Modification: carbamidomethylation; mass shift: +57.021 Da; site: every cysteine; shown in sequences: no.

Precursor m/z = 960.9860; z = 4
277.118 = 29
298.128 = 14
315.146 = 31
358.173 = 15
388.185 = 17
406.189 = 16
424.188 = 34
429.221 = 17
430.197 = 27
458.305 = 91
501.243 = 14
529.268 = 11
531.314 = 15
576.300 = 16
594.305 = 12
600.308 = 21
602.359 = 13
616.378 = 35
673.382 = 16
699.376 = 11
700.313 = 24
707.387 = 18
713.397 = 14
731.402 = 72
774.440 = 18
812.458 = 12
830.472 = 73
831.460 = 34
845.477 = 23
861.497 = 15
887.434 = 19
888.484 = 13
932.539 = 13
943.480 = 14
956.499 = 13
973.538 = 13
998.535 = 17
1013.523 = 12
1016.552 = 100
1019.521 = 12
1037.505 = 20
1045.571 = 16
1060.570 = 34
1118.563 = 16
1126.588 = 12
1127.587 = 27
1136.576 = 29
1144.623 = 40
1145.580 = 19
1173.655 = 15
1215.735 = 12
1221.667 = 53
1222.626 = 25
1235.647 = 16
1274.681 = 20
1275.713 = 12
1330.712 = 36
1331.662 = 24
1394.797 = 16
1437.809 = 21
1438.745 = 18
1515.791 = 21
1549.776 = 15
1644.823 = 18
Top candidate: ATQQPFDVSAFNASYSDSGLFGIYTISQATAAGDVIK
Estimated confidence: fairly confident
Mods: none | Error: +16.1 ppm | Explained intensity: 12% | Cleavages seen: 9 of 36 | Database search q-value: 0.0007 | Source protein: Cytochrome b-c1 complex subunit 2, mitochondrial (UQCRC2, P22695) | Protein positions: 316-352 | Taxon: Homo sapiens
Ion assignments: 531.31 is y5, 602.36 is y6, 673.38 is y7, 774.44 is y8, 845.48 is y9, 887.43 is b8, 956.50 is y10-NH3, 973.54 is y10, 1060.57 is y11, 1173.66 is y12

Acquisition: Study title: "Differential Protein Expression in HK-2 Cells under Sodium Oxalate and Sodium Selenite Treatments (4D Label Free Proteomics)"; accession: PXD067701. Derived from Homo sapiens. Digestion protease: trypsin. Fragmentation was carried out by HCD, with Q Exactive as the instrument.